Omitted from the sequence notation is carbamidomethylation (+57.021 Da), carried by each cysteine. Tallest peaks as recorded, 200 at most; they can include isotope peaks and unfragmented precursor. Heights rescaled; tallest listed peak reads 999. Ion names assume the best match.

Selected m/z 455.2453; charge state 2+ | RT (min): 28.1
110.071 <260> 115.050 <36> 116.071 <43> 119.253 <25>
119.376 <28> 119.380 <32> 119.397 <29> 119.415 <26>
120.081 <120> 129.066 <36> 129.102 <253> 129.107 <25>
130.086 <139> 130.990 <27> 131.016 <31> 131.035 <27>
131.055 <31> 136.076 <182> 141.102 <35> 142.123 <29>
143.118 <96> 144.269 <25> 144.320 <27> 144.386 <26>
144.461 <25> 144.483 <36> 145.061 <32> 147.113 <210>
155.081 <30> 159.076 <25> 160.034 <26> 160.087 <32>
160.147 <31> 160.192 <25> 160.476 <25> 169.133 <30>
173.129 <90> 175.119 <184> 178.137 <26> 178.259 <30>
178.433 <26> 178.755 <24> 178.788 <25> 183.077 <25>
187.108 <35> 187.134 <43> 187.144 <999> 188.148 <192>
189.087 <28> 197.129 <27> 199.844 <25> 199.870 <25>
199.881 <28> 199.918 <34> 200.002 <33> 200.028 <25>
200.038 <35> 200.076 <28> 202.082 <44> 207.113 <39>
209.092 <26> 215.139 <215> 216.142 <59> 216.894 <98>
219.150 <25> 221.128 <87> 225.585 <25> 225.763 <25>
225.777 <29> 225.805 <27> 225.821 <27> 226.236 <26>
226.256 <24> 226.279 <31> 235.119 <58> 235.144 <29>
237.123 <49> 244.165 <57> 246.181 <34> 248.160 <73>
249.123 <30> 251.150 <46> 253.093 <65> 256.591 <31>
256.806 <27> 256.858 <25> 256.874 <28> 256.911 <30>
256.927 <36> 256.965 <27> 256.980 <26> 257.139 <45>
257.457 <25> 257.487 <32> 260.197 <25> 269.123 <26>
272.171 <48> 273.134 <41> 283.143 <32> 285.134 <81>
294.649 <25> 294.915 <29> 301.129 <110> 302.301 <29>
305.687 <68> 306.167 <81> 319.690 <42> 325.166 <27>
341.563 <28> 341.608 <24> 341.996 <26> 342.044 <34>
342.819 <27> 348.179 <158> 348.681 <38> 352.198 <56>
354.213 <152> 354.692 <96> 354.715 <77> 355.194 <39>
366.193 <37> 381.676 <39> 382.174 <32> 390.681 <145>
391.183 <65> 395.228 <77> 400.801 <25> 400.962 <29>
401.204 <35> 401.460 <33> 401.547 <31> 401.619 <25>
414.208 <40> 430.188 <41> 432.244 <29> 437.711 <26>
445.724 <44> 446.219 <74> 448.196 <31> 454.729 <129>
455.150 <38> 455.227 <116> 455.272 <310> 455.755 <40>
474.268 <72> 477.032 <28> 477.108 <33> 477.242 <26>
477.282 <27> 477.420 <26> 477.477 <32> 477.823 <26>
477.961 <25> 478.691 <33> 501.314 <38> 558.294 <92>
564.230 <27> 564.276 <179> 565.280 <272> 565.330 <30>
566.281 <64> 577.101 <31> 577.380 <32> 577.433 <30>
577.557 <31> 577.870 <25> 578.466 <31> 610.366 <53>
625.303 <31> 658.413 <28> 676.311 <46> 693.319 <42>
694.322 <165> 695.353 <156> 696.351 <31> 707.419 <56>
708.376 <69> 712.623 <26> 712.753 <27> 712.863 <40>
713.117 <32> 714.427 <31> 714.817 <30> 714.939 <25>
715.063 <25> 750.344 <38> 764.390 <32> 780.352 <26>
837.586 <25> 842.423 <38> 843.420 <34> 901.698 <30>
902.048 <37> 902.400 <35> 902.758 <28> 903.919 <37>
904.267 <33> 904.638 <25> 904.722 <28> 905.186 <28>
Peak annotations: 147.11 = y1 +K; 248.16 = y2 +T; 395.23 = y3 +F; 558.29 = y4 +Y; 695.35 = y5 +H; 348.18 = y5^2+; 215.14 = b2 +TI; 352.20 = b3 +H; 129.10 = y1-18; 130.09 = y1-17; 197.13 = b2-18; 187.14 = a2; 448.20 = int(HYF); 110.07 = imm(H); 120.08 = imm(F); 136.08 = imm(Y); 188.15 = a2 isotope; 216.14 = b2 isotope; 348.68 = y5^2+ isotope; 696.35 = y5 isotope
Matches:
- TIHYFTK, 98%
Formula: C44H64N10O11 | Bond coverage: 5 of 6 | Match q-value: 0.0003 | Species: Phaffia rhodozyma | Measured neutral mass: 908.476 Da | Stretches of unproven order: T1-I2

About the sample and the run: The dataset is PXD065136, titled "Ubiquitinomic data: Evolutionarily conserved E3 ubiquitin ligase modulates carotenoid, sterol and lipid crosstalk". Source species: Phaffia rhodozyma. enzyme=trypsin. These are HCD spectra acquired on Q Exactive HF-X.